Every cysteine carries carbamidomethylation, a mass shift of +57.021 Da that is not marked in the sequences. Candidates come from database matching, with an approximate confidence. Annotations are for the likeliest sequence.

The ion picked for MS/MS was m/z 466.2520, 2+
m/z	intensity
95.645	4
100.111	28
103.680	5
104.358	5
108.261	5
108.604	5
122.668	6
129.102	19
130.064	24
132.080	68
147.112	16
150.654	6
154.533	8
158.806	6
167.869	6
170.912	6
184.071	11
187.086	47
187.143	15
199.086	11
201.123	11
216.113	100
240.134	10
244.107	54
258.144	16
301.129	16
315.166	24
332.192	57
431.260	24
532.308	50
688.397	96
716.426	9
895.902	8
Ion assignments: 147.11 = y1, 332.19 = y3, 431.26 = y4, 532.31 = y5, 688.40 = y7, 244.11 = b2, 301.13 = b3, 129.10 = y1-H2O, 201.12 = y2-NH3, 315.17 = y3-NH3, 258.14 = y5-NH3++, 216.11 = a2
Best match: GWGVTVNAK
Posterior probability: 99%
Alternatives: -
Theoretical neutral mass: 930.4923 Da
Precursor mass error: -3.1 ppm
Cleavages seen: 6 of 8
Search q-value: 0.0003
From protein: RagB/SusD domain protein (Fjoh_0781, A5FLV9)
Protein's organism: Flavobacterium johnsoniae
Precursor neutral mass: 930.489 Da
Residues the ladder does not order: G1-W2, N7-A8

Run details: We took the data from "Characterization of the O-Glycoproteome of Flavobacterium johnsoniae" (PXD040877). Organism of origin: Flavobacterium johnsoniae UW101. Enzyme: trypsin. Acquired on Orbitrap Fusion Lumos.